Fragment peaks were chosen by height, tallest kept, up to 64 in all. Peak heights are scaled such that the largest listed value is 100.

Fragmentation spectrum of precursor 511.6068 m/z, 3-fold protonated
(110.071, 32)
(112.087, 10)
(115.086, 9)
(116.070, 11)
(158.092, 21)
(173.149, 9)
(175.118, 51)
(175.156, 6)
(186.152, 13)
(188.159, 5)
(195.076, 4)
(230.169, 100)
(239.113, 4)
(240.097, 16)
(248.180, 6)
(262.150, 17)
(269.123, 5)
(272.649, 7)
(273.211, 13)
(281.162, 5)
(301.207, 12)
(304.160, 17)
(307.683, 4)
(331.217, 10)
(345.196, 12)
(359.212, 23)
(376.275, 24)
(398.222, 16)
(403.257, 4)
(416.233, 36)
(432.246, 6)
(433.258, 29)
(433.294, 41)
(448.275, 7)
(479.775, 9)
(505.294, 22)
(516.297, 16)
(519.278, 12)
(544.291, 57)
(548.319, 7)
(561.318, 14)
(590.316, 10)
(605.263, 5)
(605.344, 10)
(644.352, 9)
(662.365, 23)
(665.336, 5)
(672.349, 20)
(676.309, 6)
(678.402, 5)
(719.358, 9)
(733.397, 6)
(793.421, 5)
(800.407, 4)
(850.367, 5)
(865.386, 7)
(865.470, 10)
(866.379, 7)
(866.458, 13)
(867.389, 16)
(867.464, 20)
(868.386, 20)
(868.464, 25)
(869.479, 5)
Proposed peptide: [+229.1629]-Q[+0.9840]GQQQAGGDGK[+229.1629]
Certainty: 0.99
Modified residues: a TMT 6/10/11-plex tag on the N-terminus, deamidation on Q1 and a TMT 6/10/11-plex tag on K11
Backbone bonds with an ion: 10 of 10
Protein match: Isoform 2 of Heterogeneous nuclear ribonucleoprotein U (HNRNPU, Q00839-2)
Measured neutral mass: 1531.799 Da
Order not shown by the fragments: none
Fragment matches: 376.28: y1, 433.29: y2, 548.32: y3, 605.34: y4, 662.37: y5, 733.40: y6, 359.21: b1, 416.23: b2, 544.29: b3, 672.35: b4, 800.41: b5, 644.35: y5-H2O, 398.22: b2-H2O, 331.22: a1, 516.30: a3, 230.17: intact tag

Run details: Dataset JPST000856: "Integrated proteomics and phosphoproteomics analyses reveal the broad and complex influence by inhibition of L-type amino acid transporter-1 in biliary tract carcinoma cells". Taxon: Homo sapiens. The sample: strain: HuCCT1; material: biliary tract cancer cells; extract: whole proteome. Digestion: trypsin. Note that the instrument was Q Exactive.